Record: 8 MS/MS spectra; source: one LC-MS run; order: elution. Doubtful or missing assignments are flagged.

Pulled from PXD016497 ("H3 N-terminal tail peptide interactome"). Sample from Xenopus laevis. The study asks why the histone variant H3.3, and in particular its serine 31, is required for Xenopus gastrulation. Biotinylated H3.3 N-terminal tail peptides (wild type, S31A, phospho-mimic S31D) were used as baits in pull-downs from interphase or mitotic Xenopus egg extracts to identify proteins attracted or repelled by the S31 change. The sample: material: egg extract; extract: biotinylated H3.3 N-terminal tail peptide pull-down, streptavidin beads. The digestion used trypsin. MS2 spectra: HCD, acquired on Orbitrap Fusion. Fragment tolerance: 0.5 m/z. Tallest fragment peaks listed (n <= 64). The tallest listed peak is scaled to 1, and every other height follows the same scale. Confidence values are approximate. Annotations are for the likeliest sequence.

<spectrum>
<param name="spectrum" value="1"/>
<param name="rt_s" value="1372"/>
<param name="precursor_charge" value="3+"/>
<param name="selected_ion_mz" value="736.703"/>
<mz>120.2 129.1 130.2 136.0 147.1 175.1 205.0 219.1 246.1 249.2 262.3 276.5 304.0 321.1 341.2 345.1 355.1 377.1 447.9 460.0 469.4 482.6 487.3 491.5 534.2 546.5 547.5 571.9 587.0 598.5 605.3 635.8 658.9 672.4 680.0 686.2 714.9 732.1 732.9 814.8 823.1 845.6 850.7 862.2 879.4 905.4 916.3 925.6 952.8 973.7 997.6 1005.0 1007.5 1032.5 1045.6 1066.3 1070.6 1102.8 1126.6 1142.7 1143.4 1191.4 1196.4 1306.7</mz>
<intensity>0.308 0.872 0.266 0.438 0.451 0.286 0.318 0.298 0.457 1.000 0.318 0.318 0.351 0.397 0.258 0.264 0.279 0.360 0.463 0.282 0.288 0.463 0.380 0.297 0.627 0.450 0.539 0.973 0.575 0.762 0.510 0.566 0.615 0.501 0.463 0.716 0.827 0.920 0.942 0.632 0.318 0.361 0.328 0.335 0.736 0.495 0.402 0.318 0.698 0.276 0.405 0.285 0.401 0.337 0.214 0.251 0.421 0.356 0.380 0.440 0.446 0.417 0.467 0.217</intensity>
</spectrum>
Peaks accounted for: [(147.1, "y1 +K"), (845.6, "y8"), (1045.6, "y10 +TV"), (1142.7, "y11 +P"), (571.9, "y11(2+)"), (686.2, "y13(2+) +ND"), (814.8, "y15(2+) +KE"), (879.4, "y16(2+) +E"), (587.0, "y16(3+)"), (205.0, "b2 +TC"), (304.0, "b3 +V"), (355.1, "b6(2+) +FEK"), (1066.3, "b9 +END"), (129.1, "y1-H2O"), (635.8, "y17(3+) or b17(3+)"), (952.8, "b17(2+) or y17(2+)"), (120.2, "immonium F")]
Top candidate: TCVFEKENDPTVLRSPSTGK
Match confidence: 0.99
Could also be: none
Elemental formula: C94H154N26O33S

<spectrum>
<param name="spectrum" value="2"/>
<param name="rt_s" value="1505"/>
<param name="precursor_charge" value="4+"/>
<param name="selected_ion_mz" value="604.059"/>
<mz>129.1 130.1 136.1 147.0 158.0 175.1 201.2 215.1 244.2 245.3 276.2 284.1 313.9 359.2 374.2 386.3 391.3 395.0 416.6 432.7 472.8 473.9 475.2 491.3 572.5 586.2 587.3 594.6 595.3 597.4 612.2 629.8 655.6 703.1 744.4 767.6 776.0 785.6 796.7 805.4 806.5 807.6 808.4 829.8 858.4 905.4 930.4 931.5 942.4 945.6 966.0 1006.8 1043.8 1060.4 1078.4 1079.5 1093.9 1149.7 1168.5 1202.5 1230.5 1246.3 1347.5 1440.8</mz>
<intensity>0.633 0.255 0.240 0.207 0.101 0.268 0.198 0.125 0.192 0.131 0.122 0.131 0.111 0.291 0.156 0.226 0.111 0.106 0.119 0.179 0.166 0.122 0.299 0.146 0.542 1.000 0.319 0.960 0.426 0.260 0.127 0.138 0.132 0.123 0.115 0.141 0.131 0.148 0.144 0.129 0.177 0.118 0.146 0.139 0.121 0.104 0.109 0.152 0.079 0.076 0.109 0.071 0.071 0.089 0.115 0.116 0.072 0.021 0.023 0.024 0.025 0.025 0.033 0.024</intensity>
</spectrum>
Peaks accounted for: none made
Top candidate: no peptide assigned

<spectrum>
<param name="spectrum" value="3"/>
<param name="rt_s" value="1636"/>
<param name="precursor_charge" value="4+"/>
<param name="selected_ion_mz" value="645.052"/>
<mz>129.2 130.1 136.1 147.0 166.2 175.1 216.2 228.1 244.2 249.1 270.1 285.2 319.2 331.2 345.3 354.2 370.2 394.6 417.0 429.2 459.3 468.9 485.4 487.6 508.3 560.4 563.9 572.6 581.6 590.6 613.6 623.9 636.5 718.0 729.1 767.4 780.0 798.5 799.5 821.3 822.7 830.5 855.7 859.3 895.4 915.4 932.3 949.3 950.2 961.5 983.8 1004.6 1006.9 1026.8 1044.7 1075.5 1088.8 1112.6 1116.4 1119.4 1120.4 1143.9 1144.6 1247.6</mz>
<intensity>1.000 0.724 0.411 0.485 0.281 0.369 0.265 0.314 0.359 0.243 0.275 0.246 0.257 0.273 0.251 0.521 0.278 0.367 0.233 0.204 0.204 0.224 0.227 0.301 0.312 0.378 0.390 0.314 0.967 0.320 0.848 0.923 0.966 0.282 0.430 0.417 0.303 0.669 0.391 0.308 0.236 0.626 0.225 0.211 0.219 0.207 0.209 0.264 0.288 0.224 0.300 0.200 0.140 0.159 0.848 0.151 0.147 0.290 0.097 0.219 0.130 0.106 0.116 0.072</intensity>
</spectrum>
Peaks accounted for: none made
Top candidate: unidentified

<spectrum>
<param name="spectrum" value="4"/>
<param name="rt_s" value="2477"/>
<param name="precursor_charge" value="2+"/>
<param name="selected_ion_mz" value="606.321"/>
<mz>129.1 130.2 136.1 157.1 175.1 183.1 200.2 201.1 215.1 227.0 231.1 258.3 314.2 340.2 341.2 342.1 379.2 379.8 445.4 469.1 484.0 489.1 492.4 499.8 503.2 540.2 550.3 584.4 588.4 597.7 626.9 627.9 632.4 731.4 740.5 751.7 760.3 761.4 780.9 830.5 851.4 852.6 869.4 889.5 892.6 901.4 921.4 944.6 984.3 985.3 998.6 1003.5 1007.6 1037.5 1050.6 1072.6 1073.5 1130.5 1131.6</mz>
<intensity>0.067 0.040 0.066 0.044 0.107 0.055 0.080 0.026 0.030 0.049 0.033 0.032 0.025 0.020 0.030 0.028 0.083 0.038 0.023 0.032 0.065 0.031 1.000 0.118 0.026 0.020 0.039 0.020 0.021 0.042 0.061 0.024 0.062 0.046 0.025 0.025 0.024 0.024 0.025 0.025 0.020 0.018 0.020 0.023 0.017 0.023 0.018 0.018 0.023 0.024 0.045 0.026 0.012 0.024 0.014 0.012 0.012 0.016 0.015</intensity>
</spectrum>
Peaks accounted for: none made
Top candidate: unassigned

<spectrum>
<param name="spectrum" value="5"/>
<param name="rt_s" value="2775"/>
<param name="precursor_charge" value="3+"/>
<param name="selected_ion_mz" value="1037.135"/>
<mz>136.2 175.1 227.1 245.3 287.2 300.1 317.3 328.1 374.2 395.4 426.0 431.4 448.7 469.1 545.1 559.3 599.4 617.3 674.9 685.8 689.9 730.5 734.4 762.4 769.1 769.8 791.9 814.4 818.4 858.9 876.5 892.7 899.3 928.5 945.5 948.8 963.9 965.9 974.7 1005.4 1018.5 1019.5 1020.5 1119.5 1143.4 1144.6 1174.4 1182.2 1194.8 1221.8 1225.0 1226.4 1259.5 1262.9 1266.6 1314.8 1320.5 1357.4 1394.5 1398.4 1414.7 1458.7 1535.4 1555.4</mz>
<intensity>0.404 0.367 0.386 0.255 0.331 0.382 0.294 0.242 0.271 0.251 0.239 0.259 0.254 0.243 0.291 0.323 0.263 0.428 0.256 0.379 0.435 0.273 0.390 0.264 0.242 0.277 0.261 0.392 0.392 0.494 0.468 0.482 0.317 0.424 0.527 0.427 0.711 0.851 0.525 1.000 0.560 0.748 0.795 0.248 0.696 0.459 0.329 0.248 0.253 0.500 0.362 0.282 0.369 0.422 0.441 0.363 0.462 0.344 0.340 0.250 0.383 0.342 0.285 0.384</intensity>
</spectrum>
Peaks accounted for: none made
Top candidate: unidentified

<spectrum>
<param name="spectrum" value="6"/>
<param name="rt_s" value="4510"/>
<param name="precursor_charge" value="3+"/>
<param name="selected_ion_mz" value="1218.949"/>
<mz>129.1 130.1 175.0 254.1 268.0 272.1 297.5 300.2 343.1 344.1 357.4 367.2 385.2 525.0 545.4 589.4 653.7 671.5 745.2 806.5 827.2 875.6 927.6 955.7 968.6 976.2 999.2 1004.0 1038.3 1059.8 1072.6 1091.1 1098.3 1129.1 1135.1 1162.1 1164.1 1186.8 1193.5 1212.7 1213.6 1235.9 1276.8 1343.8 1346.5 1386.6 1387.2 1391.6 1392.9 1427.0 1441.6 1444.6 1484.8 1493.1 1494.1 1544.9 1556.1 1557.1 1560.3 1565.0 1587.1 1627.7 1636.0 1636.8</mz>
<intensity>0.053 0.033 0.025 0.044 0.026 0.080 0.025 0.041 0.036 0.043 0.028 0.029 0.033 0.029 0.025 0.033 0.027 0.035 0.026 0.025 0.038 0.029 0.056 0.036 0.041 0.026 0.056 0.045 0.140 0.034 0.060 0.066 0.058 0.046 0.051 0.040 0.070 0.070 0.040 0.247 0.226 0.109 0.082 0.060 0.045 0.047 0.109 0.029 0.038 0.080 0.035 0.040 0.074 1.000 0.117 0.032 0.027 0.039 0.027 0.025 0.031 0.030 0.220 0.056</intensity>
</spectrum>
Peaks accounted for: [(175.0, "y1 +R"), (545.4, "y4 +LKE"), (927.6, "y15(2+)"), (1235.9, "y20(2+)"), (1493.1, "y25(2+)"), (1557.1, "y26(2+) +K"), (1038.3, "y26(3+)"), (1636.0, "y28(2+) +GT"), (272.1, "b3 +VAT"), (385.2, "b4 +I"), (671.5, "b7 +GTK"), (1544.9, "b15"), (254.1, "b3-H2O"), (367.2, "b4-H2O")]
Top candidate: VATIGTKPDSNTPVYQESYERMEALVTELKER
Match confidence: 0.90
Could also be: none
Elemental formula: C158H256N42O55S

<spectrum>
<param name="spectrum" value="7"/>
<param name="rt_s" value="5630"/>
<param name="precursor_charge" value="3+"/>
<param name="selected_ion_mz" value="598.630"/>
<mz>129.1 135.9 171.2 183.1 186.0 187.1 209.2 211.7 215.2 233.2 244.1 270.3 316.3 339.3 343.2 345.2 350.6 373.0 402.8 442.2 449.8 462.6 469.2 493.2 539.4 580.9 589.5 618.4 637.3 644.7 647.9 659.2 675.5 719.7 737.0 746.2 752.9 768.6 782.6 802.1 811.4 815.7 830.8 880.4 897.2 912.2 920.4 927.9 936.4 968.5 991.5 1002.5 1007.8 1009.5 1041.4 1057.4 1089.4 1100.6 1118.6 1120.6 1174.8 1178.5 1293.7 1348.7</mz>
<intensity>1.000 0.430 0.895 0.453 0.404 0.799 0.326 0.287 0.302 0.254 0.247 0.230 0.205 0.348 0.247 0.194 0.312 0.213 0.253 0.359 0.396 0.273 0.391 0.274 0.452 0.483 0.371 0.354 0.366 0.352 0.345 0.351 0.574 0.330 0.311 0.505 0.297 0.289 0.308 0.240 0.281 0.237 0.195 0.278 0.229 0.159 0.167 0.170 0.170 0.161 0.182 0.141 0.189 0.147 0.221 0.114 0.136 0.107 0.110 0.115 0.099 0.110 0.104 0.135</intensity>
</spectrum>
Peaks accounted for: none made
Top candidate: unassigned

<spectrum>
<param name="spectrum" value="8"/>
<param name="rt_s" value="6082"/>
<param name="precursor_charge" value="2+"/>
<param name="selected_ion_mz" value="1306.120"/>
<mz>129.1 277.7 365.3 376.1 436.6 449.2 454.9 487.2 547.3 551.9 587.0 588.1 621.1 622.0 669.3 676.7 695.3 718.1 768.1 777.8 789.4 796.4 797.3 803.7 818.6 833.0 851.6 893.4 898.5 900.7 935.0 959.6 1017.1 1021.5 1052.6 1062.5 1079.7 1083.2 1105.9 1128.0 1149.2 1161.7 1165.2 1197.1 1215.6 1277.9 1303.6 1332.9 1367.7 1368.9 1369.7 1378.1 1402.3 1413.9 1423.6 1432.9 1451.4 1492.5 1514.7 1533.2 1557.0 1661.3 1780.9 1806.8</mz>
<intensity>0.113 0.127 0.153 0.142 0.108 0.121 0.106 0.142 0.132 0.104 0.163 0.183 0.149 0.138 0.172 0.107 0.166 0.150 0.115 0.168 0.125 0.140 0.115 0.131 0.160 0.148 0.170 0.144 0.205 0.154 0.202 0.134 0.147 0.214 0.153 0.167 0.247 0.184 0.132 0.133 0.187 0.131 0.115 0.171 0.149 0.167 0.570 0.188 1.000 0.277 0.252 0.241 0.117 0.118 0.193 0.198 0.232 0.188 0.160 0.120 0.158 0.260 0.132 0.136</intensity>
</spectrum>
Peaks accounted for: none made
Top candidate: no peptide assigned